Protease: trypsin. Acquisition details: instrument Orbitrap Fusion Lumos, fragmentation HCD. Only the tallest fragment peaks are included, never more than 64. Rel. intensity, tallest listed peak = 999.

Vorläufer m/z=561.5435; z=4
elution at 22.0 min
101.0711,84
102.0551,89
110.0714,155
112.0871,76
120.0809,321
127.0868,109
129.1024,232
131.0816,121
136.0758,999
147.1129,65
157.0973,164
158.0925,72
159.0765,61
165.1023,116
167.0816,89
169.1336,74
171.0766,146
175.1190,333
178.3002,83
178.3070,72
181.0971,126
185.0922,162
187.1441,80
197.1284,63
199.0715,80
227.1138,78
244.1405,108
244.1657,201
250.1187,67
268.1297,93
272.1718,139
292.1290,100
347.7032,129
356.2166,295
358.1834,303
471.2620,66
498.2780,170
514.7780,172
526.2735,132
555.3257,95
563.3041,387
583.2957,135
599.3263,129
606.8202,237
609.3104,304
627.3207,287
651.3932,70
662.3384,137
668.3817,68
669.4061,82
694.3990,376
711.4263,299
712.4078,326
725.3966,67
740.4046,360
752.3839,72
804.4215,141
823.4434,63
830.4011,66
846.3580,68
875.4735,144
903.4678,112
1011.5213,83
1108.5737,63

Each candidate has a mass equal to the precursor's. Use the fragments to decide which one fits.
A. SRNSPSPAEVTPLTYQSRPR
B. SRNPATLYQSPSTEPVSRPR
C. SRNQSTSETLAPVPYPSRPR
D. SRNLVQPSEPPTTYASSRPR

SRNPATLYQSPSTEPVSRPR, labeled B.

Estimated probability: 99%
Peaks accounted for: Imm-Q at 101.07; Imm-E at 102.06; Imm-R-NH3 at 112.09; Imm-Y at 136.08; int(SP-CO) at 157.10; y1-NH3+ at 158.09; int(SP-H2O) at 167.08; int(PV-CO) at 169.13; y1+ at 175.12; int(SP) at 185.09; int(PV) at 197.13; b2-NH3+ at 227.11; b2+ at 244.14; y2+ at 272.17; int(YQ) at 292.13; y6-NH3++ at 347.70; y6++ at 356.22; b3+ at 358.18; y8++ at 471.26; y4-NH3+ at 498.28; y9++ at 514.78; b5+ at 526.27; y10++ at 563.30; a6+ at 599.33; y11++ at 606.82; b6-H2O+ at 609.31; b6+ at 627.32; y12-NH3++ at 662.34; y6-NH3+ at 694.40; y6+ at 711.43; a7+ at 712.41; b7+ at 740.40; y13++ at 752.38; y7-NH3+ at 823.44; a8+ at 875.47; b8+ at 903.47; y9-NH3+ at 1011.52; y10-NH3+ at 1108.57